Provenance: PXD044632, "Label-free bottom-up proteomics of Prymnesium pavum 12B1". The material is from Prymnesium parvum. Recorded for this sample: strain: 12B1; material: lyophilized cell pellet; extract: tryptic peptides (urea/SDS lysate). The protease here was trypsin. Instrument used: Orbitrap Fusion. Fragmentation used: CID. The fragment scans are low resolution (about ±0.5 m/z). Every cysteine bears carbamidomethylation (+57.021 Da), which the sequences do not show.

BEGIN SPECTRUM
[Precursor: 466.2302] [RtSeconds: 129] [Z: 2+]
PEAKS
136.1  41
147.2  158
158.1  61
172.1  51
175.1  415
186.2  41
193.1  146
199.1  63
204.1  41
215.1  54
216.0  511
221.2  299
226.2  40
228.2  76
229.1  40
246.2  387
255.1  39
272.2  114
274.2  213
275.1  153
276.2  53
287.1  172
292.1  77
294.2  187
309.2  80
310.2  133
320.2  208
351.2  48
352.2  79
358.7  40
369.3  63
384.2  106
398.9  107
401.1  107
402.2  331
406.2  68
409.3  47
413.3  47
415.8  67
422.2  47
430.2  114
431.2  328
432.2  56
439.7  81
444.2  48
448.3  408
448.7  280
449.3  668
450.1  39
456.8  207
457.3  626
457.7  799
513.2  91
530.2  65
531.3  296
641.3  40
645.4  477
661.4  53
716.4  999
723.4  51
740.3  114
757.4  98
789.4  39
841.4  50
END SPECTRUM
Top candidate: TNANEQVR, high
Modified residues: none
Calculated monoisotopic mass: 930.4519 Da
Precursor mass error: -6.5 ppm
Intensity explained: 44%
Bond coverage: 7 of 7
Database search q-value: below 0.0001
From protein: Importin N-terminal domain-containing protein (AB1Y20_006547, A0AB34J0Z6)
Protein positions: 261-268
Measured neutral mass: 930.446 Da
Order not shown by the fragments: none
Matched peaks: 158.1 -> y1-17 | 175.1 -> y1 | 199.1 -> b2-17 | 216.0 -> b2 | 274.2 -> y2 | 287.1 -> b3 | 358.7 -> y6^2 | 384.2 -> y3-18 or b4-17 | 401.1 -> b4 | 402.2 -> y3 | 415.8 -> y7^2 | 457.3 -> p-18^2 | 513.2 -> b5-17 | 530.2 -> b5 | 531.3 -> y4 | 641.3 -> b6-17 | 645.4 -> y5 | 716.4 -> y6 | 740.3 -> b7-17 | 757.4 -> b7